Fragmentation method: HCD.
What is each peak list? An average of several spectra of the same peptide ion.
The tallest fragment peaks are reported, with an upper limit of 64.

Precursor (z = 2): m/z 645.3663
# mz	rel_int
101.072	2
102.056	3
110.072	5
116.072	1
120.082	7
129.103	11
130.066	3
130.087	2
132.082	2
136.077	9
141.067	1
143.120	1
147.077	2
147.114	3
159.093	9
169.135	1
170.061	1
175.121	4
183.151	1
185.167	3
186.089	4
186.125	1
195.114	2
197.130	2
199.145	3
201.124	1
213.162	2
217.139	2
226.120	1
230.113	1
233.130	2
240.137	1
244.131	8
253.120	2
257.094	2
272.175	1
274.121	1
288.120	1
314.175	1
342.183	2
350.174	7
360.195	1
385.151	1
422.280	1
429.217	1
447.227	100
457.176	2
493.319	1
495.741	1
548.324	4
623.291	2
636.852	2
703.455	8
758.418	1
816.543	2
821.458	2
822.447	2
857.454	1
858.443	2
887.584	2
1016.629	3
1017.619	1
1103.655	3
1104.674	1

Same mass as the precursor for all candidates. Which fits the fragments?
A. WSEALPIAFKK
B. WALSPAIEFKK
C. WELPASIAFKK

Chosen: A (WSEALPIAFKK).

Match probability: 99%
Identified fragments: 147.11 -> y1; 422.28 -> y3; 493.32 -> y4; 703.46 -> y6; 816.54 -> y7; 887.58 -> y8; 1016.63 -> y9; 1103.66 -> y10; 274.12 -> b2; 129.10 -> y1-H2O; 130.09 -> y1-NH3; 385.15 -> b3-H2O; 636.85 -> precursor-NH3++; 102.06 -> imm(E); 120.08 -> imm(F); 159.09 -> imm(W); 1017.62 -> y9 iso1; 1104.67 -> y10 iso1